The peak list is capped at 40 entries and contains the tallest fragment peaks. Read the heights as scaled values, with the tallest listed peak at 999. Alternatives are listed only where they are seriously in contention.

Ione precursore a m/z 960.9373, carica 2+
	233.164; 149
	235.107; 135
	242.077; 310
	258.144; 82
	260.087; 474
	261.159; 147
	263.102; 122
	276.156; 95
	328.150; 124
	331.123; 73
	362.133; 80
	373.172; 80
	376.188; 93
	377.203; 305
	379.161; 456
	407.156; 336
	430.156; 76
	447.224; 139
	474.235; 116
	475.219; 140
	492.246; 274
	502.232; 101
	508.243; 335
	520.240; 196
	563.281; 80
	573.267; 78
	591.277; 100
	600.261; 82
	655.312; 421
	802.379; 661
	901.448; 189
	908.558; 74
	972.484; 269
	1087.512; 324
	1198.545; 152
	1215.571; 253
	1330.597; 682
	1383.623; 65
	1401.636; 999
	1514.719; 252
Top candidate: GSDFLADQDAVFFMTEK
Conf.: high
Modified residues: none | Elemental formula: C86H125N19O29S | Theoretical neutral mass: 1919.8611 Da | Explained intensity: 92% | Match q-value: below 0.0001 | From protein: Succinate dehydrogenase flavoprotein subunit (frdA, O66855) | Measured neutral mass: 1919.860 Da | Order taken from the database: G1-D3, E16-K17
Peaks accounted for: 233.164 int(FL-CO), 235.107 int(DF-CO), 242.077 b3-H2O, 258.144 y2-H2O, 260.087 b3, 261.159 int(FL), 263.102 int(DF), 276.156 y2, 376.188 int(DFL), 377.203 y3, 379.161 a4, 407.156 b4, 430.156 int(ADQD), 447.224 int(DFLA), 492.246 a5, 502.232 b5-H2O, 508.243 y4, 520.240 b5, 563.281 a6, 573.267 b6-H2O, 591.277 b6, 655.312 y5, 802.379 y6, 901.448 y7, 972.484 y8, 1087.512 y9, 1198.545 y10-NH3, 1215.571 y10, 1330.597 y11, 1383.623 y12-H2O, 1401.636 y12, 1514.719 y13

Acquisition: The sample was obtained from Aquifex aeolicus. Shotgun proteomic profiling of the chemolithoautotrophic hyperthermophile Aquifex aeolicus grown on hydrogen, thiosulfate and CO2, to check which carbon fixation enzymes (reverse TCA cycle, putative Wood-Ljungdahl-like pathway) are produced. These two runs are duplicate total-protein extracts prepared with the S-Trap method; there is no experimental contrast. Enzymatic digestion was performed using trypsin. MS instrument: Q Exactive | fragmentation: HCD.